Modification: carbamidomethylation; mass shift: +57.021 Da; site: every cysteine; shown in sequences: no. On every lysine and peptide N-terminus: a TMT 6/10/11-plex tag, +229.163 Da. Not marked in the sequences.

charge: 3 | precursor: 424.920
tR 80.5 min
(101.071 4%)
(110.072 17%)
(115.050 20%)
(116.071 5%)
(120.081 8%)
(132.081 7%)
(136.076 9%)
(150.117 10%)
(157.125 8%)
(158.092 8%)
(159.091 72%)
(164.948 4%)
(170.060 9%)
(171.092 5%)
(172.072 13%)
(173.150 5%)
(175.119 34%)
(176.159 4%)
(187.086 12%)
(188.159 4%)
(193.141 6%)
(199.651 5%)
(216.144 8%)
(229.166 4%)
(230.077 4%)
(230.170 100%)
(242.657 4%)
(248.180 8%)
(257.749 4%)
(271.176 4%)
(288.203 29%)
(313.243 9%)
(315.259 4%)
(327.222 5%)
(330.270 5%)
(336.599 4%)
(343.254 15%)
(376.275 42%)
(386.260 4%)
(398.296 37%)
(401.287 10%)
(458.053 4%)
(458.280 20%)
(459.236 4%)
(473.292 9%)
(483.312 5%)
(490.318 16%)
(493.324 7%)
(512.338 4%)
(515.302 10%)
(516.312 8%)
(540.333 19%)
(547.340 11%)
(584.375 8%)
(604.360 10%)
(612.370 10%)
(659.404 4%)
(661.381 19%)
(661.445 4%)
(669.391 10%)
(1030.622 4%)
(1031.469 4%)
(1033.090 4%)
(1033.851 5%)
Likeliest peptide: PVWGGGNK
Certainty: 99%
Modified residues: only the fixed ones; Calculated mass: 1271.7392 Da; Share of listed intensity explained: 47%; Protein: Cysteine and glycine-rich protein 2 (Csrp2, P97314); Protein positions: 2-9; Residues the ladder does not order: V2-W3
Fragment matches: 159.09: imm W, 172.07: int(GGG), 230.17: whole tag, 327.22: b(1), 376.28: y(1), 398.30: a(2), 473.29: y(2)-NH3, 490.32: y(2), 547.34: y(3), 584.38: a(3), 604.36: y(4), 612.37: b(3), 661.38: y(5), 669.39: b(4)

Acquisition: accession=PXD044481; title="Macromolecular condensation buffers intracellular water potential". The sample comes from Mus musculus. Sample conditions: material: primary lung fibroblasts; tmt channels: control, hypoosmotic, hyperosmotic, low temperature, high temperature (duplicates) mixed in one run. Digested with trypsin. The measurements used Q Exactive as the mass spectrometer and HCD for fragmentation.